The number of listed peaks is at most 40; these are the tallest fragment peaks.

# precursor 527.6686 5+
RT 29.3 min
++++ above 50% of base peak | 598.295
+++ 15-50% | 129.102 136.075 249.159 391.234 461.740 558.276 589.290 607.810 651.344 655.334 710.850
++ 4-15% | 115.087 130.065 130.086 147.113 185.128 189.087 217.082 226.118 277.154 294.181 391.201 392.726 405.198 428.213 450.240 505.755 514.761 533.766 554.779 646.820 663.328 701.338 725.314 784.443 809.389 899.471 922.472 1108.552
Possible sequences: {"IDRGETHLWSPQVSEDGKAHPFK": "firm"}
Mods: none | Chemical formula: C117H176N34O36 | Calculated monoisotopic mass: 2633.2986 Da | Precursor mass error: +3.0 ppm | Explained intensity: 78% | From protein: PDZ and LIM domain protein 3 (PDLIM3, Q53GG5) | Residues: 80-102 | Taxon: Homo sapiens | Residues the ladder does not order: I1-H7, G17-H20
Assignments: 129.102 = y1-H2O; 130.086 = y1-NH3; 147.113 = y1; 189.087 = int(SE-CO); 217.082 = int(SE); 226.118 = int(PQ); 277.154 = y2-NH3; 294.181 = y2; 391.234 = y3; 392.726 = y7^2; 405.198 = b7^2; 450.240 = y8^2; 461.740 = b8^2; 505.755 = y9-H2O^2; 514.761 = y9^2; 554.779 = b9^2; 558.276 = y10^2; 589.290 = b10-H2O^2; 598.295 = b10^2; 607.810 = y11^2; 646.820 = b11^2; 663.328 = y12-NH3^2; 710.850 = b12^2; 784.443 = y7; 809.389 = b7; 899.471 = y8; 922.472 = b8; 1108.552 = b9

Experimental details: This one is from Homo sapiens. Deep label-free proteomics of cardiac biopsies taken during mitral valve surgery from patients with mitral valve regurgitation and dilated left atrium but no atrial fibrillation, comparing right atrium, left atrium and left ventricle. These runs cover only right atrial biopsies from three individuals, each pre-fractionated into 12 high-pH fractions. Conditions of this sample: material: right atrium biopsy; clinical group: mitral valve regurgitation; fraction: 4. Proteins were subjected to digestion with trypsin. Measured on Q Exactive (HCD).